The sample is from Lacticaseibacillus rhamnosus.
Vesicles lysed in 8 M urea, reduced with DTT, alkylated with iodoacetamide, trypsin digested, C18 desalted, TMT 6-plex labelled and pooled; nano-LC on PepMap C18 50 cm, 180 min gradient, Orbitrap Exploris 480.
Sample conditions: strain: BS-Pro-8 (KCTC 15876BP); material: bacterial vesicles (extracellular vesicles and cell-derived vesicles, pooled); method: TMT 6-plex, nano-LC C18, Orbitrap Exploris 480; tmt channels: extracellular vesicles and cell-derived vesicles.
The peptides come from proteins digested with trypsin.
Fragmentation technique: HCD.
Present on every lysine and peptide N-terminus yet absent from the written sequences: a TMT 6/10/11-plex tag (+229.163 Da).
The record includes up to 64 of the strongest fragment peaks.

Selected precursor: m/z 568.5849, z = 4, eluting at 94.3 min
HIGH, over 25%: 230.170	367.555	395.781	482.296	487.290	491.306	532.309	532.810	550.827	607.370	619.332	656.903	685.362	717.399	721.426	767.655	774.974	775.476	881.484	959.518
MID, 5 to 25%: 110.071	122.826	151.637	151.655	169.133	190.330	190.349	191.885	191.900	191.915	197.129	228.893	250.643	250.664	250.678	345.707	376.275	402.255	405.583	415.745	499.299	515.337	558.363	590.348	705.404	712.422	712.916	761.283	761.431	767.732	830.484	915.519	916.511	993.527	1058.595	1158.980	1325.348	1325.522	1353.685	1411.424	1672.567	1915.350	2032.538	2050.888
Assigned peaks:
376.275	y1 +K
491.306	y2 +D
482.296	y4 2+ +KD
550.827	y5 2+ +H
367.555	y5 3+
607.370	y6 2+ +I
656.903	y7 2+ +V
721.426	y8 2+ +E
402.255	b2 +TA
515.337	b3 +L
717.399	b5 +SD
830.484	b6 +I
959.518	b7 +E
1058.595	b8 +V
712.422	y8-H2O 2+
712.916	y8-NH3 2+
110.071	H immonium
230.170	intact tag
Ranking: {"TALSDIEVIHKDDK": 0.99}
Mass error: +0.6 ppm
Cleavages seen: 10 of 13
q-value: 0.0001
Neutral mass: 2270.310 Da
Residues the ladder does not order: T1-A2, S4-D5, K11-D12